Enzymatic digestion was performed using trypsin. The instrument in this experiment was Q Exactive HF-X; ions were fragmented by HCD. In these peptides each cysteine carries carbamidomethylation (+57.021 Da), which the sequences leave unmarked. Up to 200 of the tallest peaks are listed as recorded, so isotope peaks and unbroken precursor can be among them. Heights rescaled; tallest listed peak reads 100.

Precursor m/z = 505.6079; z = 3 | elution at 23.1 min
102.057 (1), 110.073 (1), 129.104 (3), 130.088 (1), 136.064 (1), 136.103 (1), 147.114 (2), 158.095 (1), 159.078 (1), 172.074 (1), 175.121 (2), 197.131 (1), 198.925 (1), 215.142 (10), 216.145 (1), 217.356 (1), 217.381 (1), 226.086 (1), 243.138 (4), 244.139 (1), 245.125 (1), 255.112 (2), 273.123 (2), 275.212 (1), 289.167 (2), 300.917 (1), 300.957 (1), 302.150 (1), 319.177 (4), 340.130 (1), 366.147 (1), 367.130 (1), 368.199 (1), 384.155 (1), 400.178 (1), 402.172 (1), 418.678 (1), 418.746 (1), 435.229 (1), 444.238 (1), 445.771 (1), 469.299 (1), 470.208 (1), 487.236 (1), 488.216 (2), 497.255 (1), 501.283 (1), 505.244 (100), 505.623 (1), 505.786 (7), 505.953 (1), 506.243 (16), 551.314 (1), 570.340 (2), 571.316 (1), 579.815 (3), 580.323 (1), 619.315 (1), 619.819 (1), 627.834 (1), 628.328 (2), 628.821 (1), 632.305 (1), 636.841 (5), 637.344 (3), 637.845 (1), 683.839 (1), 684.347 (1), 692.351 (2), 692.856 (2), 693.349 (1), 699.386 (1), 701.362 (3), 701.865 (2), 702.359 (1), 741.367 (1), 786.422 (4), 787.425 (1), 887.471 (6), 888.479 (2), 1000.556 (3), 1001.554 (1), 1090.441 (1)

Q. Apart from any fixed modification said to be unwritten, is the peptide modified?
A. No, none to report.

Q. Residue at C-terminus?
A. Lysine, symbol K.

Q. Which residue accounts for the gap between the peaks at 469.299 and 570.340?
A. For a gap of 101.041, the match is threonine (T), with residue mass 101.048.

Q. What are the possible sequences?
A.
1. IENGTITSETGHKK, probability 0.99

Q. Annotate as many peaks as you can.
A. 215.142 -> a2 | 887.471 -> y8 | 636.841 -> y12^2 | 243.138 -> b2 | 786.422 -> y7 | 701.362 -> y13^2 | 129.104 -> y1-H2O | 637.344 -> y12^2+i | 1000.556 -> y9 | 579.815 -> y11^2 | 888.479 -> y8+i | 255.112 -> internal-NGT-H2O | 692.351 -> y13-H2O^2 | 273.123 -> internal-NGT | 692.856 -> y13-H2O^2+i | 570.340 -> y5 | 701.865 -> y13^2+i | 147.114 -> y1 | 102.057 -> immonium E | 216.145 -> a2+i | 627.834 -> y12-H2O^2 | 1001.554 -> y9+i | 172.074 -> internal-NG | 275.212 -> y2 | 787.425 -> y7+i | 244.139 -> b2+i | 444.238 -> y8^2 | 637.845 -> y12^2+2i | 699.386 -> y6 | 110.073 -> immonium H | 469.299 -> y4 | 130.088 -> y1-NH3 | 435.229 -> y8-H2O^2 | 159.078 -> internal-GT

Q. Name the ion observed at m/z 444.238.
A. m/z 444.238 = y8^2; the last 8 residues (TSETGHKK), charge 2+.

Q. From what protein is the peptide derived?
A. ABC transporter ATP-binding protein (BTBSAS_10224, A0A1D2KCC4, Brochothrix thermosphacta), residues 214 to 227.